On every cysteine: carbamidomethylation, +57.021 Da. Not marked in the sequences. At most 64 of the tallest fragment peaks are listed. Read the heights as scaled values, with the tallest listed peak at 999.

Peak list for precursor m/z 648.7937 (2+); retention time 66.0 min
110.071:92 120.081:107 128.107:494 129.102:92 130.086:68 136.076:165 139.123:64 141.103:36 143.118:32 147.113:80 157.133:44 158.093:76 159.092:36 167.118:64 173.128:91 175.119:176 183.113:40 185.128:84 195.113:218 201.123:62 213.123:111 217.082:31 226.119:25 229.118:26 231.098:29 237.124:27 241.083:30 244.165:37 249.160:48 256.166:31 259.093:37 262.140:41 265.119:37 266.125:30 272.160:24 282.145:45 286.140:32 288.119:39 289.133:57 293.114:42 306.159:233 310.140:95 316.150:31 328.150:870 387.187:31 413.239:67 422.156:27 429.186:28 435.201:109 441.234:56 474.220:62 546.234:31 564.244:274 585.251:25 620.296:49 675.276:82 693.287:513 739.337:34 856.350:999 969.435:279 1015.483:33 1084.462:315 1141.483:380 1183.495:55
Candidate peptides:
1. (ac)-LGDLYEEEMR (confident, 99%)
Modifications: acetylation on the N-terminus
Elemental formula: C55H85N13O21S
Calculated monoisotopic mass: 1295.5704 Da
Error: +1.9 ppm
Matched intensity: 79%
Bonds covered: 9 of 9
Protein: Vimentin (VIM, P08670)
Location: 146-155
Precursor neutral mass: 1295.573 Da
Residues whose order the peaks leave open: none
Ion assignments:
ion	m/z
y6	856.35
b3	328.15
y5	693.29
a1	128.11
y9	1141.48
y8	1084.46
y7	969.44
y4	564.24
y2	306.16
b2-H2O	195.11
y1	175.12
Imm-Y	136.08
b2	213.12
y3	435.20
b3-H2O	310.14
a2	185.13
y5-H2O	675.28
y1-NH3	158.09
a4	413.24
internal DL-CO	201.12
y2-NH3	289.13
b4	441.23
internal YE	293.11
internal YE-CO	265.12
internal EE	259.09
internal GDL	286.14
y4-H2O	546.23
internal EE-H2O	241.08
internal EE-CO	231.10
internal YEE	422.16
internal DL	229.12

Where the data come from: This sample is of Homo sapiens origin. Sample conditions: clinical group: histologically normal; time: adult; material: urinary bladder; extract: SDS-PAGE gel protein fractionation; method: gel fractionation, LTQ Orbitrap Elite; fraction: 13. The protease here was trypsin. MS/MS fragmentation: HCD.